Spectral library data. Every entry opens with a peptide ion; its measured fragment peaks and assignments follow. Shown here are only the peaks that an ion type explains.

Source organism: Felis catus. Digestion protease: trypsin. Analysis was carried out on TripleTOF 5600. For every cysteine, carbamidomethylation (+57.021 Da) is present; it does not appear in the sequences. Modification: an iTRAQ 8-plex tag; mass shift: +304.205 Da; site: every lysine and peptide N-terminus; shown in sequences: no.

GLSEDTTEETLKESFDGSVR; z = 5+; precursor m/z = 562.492
158.089 5.55 y1-NH3
175.117 22.23 y1
203.101 9.30 int. TT
213.085 8.84 int. TE-H2O
231.095 11.13 int. TE
257.162 5.56 y2-NH3
259.091 7.12 int. EE
305.210 23.94 cleaved tag
332.108 8.16 int. SED
361.225 5.87 y3
362.230 100.00 b1
418.242 81.01 y4
447.322 24.40 a2
475.315 42.24 b2
533.270 35.62 y5
544.338 25.07 b3-H2O
680.328 14.06 y6
691.400 10.10 b4
767.376 26.86 y7
806.432 10.52 b5
896.406 22.09 y8
1328.698 8.53 y9
Estimated confidence: confident, 99%

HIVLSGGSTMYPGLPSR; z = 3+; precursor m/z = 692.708
110.073 7.60 imm. H
136.077 18.25 imm. Y
175.120 9.38 y1
245.125 4.53 y2-NH3
268.168 6.40 int. PGL
305.212 10.26 cleaved tag
342.179 25.63 y3-NH3
359.207 21.41 y3
414.274 16.88 a1
442.272 14.90 b1
527.357 6.18 a2
529.313 14.87 y5
555.357 20.79 b2
608.363 10.38 y6-H2O
609.333 9.92 y6-NH3
626.360 100.00 y6
654.421 17.66 b3
767.508 6.83 b4
789.421 23.55 y7
836.530 4.59 b5-H2O
920.463 5.93 y8
968.581 5.01 b7
1021.516 6.16 y9
1037.598 9.95 b8-H2O
1138.648 5.69 b9-H2O
1222.583 7.17 y12
1309.615 6.96 y13
Estimated confidence: confident, 99%

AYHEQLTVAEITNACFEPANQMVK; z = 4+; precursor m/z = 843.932
110.071 19.89 imm. H
136.076 28.20 imm. Y
227.102 10.63 int. EP
287.134 13.15 int. TNA
376.250 16.64 b1
411.200 14.83 int. PANQ
437.145 11.58 int. CFE
451.313 100.00 y1
467.246 21.20 b5++
523.782 18.52 b6++
539.310 11.68 b2
550.392 34.62 y2
614.839 15.84 b8-H2O++
659.367 19.04 b9++
675.356 12.00 y9-H2O++
681.418 15.88 y3
780.417 18.60 b11++
805.419 12.68 b4
933.484 16.31 b5
1091.628 35.67 y7
1129.587 70.70 b7-H2O
1147.601 25.93 b7
1220.655 11.61 y8
1229.641 13.21 b8-NH3
1246.663 22.35 b8
1446.751 17.26 b10
Estimated confidence: confident, 99%

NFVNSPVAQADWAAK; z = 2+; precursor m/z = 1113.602
305.209 6.34 cleaved tag
419.260 8.10 b1
451.315 10.60 y1
522.353 8.35 y2
538.328 5.54 a2
566.321 13.42 b2
665.388 10.77 b3
751.436 1.61 a4
779.424 11.77 b4
779.460 24.74 y4
838.469 4.58 a5
848.451 4.17 b5-H2O
866.450 8.96 b5
894.496 3.22 y5
895.461 1.57 y14-H2O++
965.536 3.68 y6
1062.595 4.33 b7
1093.582 2.37 y7
1104.583 1.62 precursor-H2O++
1105.084 3.92 precursor-NH3++
1133.606 2.37 b8
1164.617 3.41 y8
1261.662 1.69 b9
1360.767 4.45 y10
1447.725 7.76 b11
1447.790 5.89 y11
2226.183 100.00 precursor
Estimated confidence: confident, 99%